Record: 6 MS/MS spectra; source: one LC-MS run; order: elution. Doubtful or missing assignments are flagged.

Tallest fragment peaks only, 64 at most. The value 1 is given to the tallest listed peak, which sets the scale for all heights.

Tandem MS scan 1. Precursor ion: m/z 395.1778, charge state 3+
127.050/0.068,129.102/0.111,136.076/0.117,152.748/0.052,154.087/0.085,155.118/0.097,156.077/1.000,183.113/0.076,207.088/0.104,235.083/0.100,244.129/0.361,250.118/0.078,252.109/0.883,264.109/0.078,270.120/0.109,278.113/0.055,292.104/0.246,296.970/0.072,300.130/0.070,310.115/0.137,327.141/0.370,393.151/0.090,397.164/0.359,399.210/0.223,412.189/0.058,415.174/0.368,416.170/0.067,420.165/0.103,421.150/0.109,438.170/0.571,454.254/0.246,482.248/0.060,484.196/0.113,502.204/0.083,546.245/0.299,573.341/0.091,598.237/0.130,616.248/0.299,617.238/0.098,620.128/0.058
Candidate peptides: unknown

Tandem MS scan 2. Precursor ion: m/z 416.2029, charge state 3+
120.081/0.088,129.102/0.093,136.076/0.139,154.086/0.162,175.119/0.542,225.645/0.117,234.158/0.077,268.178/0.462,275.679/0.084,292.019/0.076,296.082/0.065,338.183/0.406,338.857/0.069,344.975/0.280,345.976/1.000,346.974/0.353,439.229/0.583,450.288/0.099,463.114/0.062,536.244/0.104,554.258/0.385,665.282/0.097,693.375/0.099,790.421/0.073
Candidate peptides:
1. KRLS(+79.97)QDTYR - 95%
Modifications: phosphorylation on S4
Precursor error: +0.1 ppm
Share of listed intensity explained: 51%
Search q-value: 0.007
Assigned peaks:
mz,ion
136.076,Y immonium
175.119,y1
234.158,b4-H3PO4(2+)
268.178,b2-NH3
338.183,y2
439.229,y3
536.244,y4-H2O
554.258,y4
665.282,y5-NH3

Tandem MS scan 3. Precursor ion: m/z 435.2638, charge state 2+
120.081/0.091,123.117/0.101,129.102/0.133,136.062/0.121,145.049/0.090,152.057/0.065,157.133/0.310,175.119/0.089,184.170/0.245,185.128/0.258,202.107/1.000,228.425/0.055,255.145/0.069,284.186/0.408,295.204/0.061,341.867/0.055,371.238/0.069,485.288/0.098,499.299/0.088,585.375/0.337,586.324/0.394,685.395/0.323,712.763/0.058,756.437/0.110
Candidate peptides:
1. LAVSQVPR - 98%
Modifications: none
Precursor error: -0.0 ppm
Share of listed intensity explained: 37%
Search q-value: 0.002
Assigned peaks:
mz,ion
157.133,a2
175.119,y1
185.128,b2
255.145,y2-NH3
371.238,y3
499.299,y4
586.324,y5
685.395,y6
756.437,y7

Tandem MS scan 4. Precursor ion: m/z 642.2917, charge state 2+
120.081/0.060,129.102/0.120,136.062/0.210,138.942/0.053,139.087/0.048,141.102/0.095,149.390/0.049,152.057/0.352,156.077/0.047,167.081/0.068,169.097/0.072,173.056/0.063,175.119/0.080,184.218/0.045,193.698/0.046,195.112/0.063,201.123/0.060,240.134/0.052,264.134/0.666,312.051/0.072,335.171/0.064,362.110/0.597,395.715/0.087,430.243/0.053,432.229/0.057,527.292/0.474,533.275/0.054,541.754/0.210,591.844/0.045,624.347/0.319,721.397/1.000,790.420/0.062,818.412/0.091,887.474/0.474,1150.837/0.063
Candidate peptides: no peptide assigned

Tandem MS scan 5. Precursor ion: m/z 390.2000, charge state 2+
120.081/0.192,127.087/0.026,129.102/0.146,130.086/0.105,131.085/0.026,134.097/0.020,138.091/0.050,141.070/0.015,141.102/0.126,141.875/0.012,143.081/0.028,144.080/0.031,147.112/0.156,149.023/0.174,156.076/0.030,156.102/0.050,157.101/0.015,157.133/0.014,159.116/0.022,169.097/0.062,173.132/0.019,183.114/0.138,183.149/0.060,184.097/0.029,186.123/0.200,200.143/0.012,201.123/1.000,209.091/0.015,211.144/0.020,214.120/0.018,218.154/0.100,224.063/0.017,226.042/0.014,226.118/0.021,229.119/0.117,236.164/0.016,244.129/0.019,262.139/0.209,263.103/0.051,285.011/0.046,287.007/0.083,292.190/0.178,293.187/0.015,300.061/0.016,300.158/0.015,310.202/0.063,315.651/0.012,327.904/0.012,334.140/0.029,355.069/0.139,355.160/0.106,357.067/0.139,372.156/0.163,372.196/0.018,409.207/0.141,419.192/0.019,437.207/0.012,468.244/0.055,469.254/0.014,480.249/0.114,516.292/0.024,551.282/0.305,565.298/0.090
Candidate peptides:
1. DLAAFDK - 45%
2. DIAAFDK - 25%
Assigned peaks for the first candidate:
mz,ion
120.081,F immonium
129.102,y1-H2O
130.086,y1-NH3
143.081,int(AA)
147.112,y1
201.123,a2
229.119,b2
244.129,y2-H2O
262.139,y2
263.103,int(FD)
300.158,b3
334.140,int(AFD)
409.207,y3
480.249,y4
551.282,y5

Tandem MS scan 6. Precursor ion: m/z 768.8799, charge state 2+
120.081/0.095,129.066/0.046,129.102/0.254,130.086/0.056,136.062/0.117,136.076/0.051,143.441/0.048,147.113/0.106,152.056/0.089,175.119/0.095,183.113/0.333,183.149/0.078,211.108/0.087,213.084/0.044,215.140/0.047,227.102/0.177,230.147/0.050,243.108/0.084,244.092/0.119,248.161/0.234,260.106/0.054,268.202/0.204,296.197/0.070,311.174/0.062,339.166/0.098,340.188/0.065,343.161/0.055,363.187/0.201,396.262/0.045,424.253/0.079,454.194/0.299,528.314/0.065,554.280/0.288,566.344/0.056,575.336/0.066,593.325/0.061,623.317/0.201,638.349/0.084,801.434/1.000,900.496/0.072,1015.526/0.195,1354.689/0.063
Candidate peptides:
1. LS(+79.97)LQDVPELVDTK - 99%
Modifications: phosphorylation on S2
Precursor error: -2.1 ppm
Share of listed intensity explained: 63%
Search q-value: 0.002
Assigned peaks:
mz,ion
129.102,y1-H2O
130.086,y1-NH3
147.113,y1
183.113,b2-H3PO4
227.102,int(PE)
230.147,y2-H2O
244.092,int(QD)
248.161,y2
296.197,b3-H3PO4
340.188,int(PEL)
343.161,int(QDV)
363.187,y3
424.253,b4-H3PO4
554.280,int(PELVD)
575.336,y5
638.349,b6-H3PO4
801.434,y7
900.496,y8
1015.526,y9

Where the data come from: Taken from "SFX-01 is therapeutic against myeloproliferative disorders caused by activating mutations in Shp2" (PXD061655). In terms of species, the sample is from Mus musculus. The study tests whether the sulforaphane complex SFX-01 inhibits hyperactive Shp2 in a Ptpn11 D61G mouse model of Noonan syndrome. For phosphoproteomics, CD11b+ myeloid bone marrow cells from wild-type or Ptpn11 D61G heterozygous mice were treated with PBS or 10 µM SFX-01 for 2 h, and their phosphopeptides were profiled. CD11b+ bone marrow cells lysed in 8 M urea with phosphatase inhibitors; 110 µg protein trypsin-digested; desalting and TiO2 phosphopeptide enrichment on AssayMAP Bravo; nanoLC (60 min gradient) on Q Exactive Plus, data-dependent top15. The sample: material: CD11b+ myeloid bone marrow cells; genotype: Ptpn11 D61G heterozygous; time: 2 h; medium: serum-free medium; extract: TiO2-enriched phosphopeptides. Protease: trypsin.